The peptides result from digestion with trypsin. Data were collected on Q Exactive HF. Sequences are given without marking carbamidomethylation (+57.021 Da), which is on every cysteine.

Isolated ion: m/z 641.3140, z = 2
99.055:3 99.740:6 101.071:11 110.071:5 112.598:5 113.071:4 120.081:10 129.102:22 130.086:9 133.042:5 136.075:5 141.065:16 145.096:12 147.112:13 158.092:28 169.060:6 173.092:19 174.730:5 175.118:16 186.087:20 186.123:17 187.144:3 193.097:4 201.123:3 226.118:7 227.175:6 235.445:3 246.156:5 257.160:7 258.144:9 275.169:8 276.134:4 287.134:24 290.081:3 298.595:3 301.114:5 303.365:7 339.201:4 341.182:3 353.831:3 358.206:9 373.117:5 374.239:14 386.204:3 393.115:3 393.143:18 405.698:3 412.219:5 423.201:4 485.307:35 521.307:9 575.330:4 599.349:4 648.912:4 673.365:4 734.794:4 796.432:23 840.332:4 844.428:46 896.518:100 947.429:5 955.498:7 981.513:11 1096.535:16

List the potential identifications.
NADGQFQFVQK
Confidence in the match: very high
Could also be: none found

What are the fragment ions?
101.071 immonium Q, 120.081 immonium F, 129.102 y1-H2O, 130.086 y1-NH3, 147.112 y1, 158.092 a2, 169.060 b2-NH3, 186.087 b2, 257.160 y2-H2O, 258.144 y2-NH3, 275.169 y2, 301.114 b3, 374.239 y3, 423.201 int(FQF), 521.307 y4, 796.432 y6, 981.513 y8, 1096.535 y9
Likely also present: TANVPSLNPQIK, charge 2, m/z 641.36; its peaks: 173.092 b2, 287.134 b3, 386.204 b4, 485.307 y4, 599.349 y5, 896.518 y8